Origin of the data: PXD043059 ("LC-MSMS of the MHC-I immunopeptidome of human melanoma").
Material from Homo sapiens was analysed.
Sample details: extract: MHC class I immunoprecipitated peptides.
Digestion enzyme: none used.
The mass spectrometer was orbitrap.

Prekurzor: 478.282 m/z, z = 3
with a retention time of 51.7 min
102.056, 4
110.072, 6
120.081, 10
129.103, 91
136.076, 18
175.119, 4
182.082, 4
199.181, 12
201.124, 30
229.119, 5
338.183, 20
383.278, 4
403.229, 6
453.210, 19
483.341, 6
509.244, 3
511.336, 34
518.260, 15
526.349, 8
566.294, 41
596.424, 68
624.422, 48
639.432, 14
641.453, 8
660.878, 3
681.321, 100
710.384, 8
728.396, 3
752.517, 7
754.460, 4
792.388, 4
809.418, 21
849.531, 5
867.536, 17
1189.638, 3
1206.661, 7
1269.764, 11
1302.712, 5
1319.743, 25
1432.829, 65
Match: IIRAGIKDIDRY (0.99)
Intensity explained: 74% | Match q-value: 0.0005 | Protein match: Tetratricopeptide repeat protein 14 (TTC14, Q96N46) | Species: Homo sapiens | Observed mass: 1431.824 Da | Stretches of unproven order: A4-G5
Fragment ions: {"182.082": "y1", "338.183": "y2", "453.210": "y3", "566.294": "y4", "681.321": "y5", "809.418": "y6", "1206.661": "y10", "1319.743": "y11", "383.278": "b3", "511.336": "b5", "624.422": "b6", "752.517": "b7", "867.536": "b8", "792.388": "y6-NH3", "1189.638": "y10-NH3", "1302.712": "y11-NH3", "849.531": "b8-H2O", "199.181": "a2", "483.341": "a5", "596.424": "a6", "1432.829": "p", "201.124": "internal DI-CO", "229.119": "internal DI", "136.076": "Imm-Y"}